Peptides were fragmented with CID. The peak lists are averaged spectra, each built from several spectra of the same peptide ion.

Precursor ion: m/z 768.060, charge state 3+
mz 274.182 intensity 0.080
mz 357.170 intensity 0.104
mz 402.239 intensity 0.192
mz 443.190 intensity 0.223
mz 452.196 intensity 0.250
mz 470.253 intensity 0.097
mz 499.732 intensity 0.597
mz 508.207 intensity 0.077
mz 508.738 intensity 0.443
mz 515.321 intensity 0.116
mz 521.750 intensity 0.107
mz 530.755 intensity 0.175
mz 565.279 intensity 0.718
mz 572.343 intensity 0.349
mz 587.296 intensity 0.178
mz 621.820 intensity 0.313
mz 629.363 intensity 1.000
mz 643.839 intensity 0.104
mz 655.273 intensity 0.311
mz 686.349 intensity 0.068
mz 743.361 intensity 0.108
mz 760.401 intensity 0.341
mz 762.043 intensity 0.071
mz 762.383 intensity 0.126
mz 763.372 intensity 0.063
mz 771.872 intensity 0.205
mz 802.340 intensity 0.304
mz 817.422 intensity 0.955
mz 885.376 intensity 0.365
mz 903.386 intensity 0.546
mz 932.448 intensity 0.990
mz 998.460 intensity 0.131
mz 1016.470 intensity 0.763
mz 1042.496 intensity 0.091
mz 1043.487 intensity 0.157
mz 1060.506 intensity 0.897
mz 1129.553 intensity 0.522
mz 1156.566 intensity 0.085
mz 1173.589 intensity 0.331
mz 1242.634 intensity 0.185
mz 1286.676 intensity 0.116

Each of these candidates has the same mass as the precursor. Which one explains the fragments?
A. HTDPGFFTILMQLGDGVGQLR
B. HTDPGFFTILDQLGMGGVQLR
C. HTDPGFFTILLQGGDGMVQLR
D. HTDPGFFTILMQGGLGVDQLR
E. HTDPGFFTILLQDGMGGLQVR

Answer E: HTDPGFFTILLQDGMGGLQVR. b and y ions matched: 15 for A, 20 for B, 19 for C, 13 for D and 27 for E.

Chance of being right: 99%
Interpreted peaks: y2 at 274.182, internal-LQD at 357.170, y3 at 402.239, b8-H2O^2+ at 443.190, b8^2+ at 452.196, internal-LLQD at 470.253, b9-H2O^2+ at 499.732, b5 at 508.207, b9^2+ at 508.738, y4 at 515.321, y10-H2O^2+ at 521.750, y10^2+ at 530.755, b10^2+ at 565.279, y5 at 572.343, y11^2+ at 587.296, b11^2+ at 621.820, y6 at 629.363, y12^2+ at 643.839, b6 at 655.273, b13^2+ at 743.361, y7 at 760.401, p-H2O^3+ at 762.043, p-H2O^3+ M+1 at 762.383, b14^2+ at 771.872, b7 at 802.340, y8 at 817.422, b8-H2O at 885.376, b8 at 903.386, y9 at 932.448, b9-H2O at 998.460, b9 at 1016.470, y10-H2O at 1042.496, y10-NH3 at 1043.487, y10 at 1060.506, b10 at 1129.553, y11-NH3 at 1156.566, y11 at 1173.589, b11 at 1242.634, y12 at 1286.676